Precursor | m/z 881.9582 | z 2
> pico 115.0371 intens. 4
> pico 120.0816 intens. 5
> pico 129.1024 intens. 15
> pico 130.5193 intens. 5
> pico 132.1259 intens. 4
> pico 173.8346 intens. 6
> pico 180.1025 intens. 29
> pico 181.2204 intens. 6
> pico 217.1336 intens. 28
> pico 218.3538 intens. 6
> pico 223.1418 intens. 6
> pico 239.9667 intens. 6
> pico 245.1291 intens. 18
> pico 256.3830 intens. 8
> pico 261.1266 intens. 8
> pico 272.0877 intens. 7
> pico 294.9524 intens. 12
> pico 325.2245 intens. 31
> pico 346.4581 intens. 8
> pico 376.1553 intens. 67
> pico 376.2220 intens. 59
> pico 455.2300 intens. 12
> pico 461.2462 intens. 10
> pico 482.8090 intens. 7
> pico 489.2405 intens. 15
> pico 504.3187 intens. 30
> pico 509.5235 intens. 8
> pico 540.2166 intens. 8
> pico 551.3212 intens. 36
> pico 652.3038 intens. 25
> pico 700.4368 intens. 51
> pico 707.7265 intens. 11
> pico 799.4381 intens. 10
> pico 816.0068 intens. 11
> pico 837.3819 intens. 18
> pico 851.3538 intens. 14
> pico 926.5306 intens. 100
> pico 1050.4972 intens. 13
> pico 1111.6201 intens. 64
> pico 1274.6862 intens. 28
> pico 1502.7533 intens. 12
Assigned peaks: y3 +PFL at 376.2220, y4 +K at 504.3187, y6 +PV at 700.4368, y8 +PE at 926.5306, y10 +GQ at 1111.6201, y11 +Y at 1274.6862, b2 +IM(ox) at 261.1266, b3 +D at 376.1553, b4 +L at 489.2405, b5 +Y at 652.3038, b7 +GQ at 837.3819, a4 at 461.2462, internal PF-28 at 217.1336, internal PF at 245.1291, internal PVK at 325.2245, internal PEPVK at 551.3212, F immonium at 120.0816
Leading candidate: IM(ox)DLYGQPEPVKPFL 99%
Error: +0.4 ppm; Intensity explained: 72%; Bonds covered: 8 of 14; Taxon: Homo sapiens; Measured neutral mass: 1761.902 Da

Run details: The sample originates from Homo sapiens. Fragmentation technique: HCD.